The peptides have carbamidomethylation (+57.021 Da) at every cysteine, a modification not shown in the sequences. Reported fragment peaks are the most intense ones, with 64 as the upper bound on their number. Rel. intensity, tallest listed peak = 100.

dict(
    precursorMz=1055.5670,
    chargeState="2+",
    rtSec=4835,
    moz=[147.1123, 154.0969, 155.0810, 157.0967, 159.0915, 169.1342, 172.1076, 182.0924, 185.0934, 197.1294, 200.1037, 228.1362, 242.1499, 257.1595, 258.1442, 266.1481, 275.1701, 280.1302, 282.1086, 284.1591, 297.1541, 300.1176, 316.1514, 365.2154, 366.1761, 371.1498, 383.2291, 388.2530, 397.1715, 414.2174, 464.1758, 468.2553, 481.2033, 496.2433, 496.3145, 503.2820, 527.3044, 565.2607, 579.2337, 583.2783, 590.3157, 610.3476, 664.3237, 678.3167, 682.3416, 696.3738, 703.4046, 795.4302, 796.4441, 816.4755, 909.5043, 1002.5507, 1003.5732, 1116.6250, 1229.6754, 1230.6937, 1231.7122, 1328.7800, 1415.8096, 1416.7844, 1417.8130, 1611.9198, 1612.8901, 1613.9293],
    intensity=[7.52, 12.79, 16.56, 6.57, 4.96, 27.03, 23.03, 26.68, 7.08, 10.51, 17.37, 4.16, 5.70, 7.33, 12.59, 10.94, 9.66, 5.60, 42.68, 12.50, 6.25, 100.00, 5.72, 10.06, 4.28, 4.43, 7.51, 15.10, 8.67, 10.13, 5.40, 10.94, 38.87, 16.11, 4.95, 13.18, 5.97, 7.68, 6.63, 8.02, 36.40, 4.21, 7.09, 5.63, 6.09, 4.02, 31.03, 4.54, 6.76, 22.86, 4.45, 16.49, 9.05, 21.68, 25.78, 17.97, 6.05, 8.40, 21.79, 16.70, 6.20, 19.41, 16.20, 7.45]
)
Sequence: QAPSDPVSVLNWLLSDLQK
Certainty: high
Molecular formula: C95H152N24O30 | Precursor mass error: +4.2 ppm | Source protein: A-kinase anchor protein 4 (AKAP4, Q5JQC9) | Location: 102-120 | Species: Homo sapiens | Neutral mass: 2109.119 Da | Residues whose order the peaks leave open: Q1-A2, S4-D5, P6-V7
Peak assignments:
- 147.11: y(1)
- 275.17: y(2)
- 388.25: y(3)
- 503.28: y(4)
- 590.32: y(5)
- 703.40: y(6)
- 816.48: y(7)
- 1002.55: y(8)
- 1116.63: y(9)
- 1229.68: y(10)
- 1328.78: y(11)
- 1415.81: y(12)
- 1611.92: y(14)
- 200.10: b(2)
- 297.15: b(3)
- 257.16: y(2)-H2O
- 258.14: y(2)-NH3
- 182.09: b(2)-H2O
- 280.13: b(3)-NH3
- 366.18: b(4)-H2O
- 481.20: b(5)-H2O
- 579.23: b(6)-NH3
- 678.32: b(7)-NH3
- 172.11: a(2)
- 157.10: internal-PS-CO
- 169.13: internal-PV-CO
- 185.09: internal-PS
- 197.13: internal-PV
- 228.14: internal-LN
- 242.15: internal-LQ
- 266.15: internal-PVS-H2O
- 282.11: internal-PSD-H2O
- 284.16: internal-PVS
- 300.12: internal-PSD
- 316.15: internal-LSD
- 383.23: internal-PVSV
- 397.17: internal-PSDP
- 496.24: internal-PSDPV
- 496.31: internal-PVSVL
- 159.09: Imm-W

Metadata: The sample originates from Homo sapiens. The peptides come from proteins digested with trypsin. Spectra from Q Exactive HF.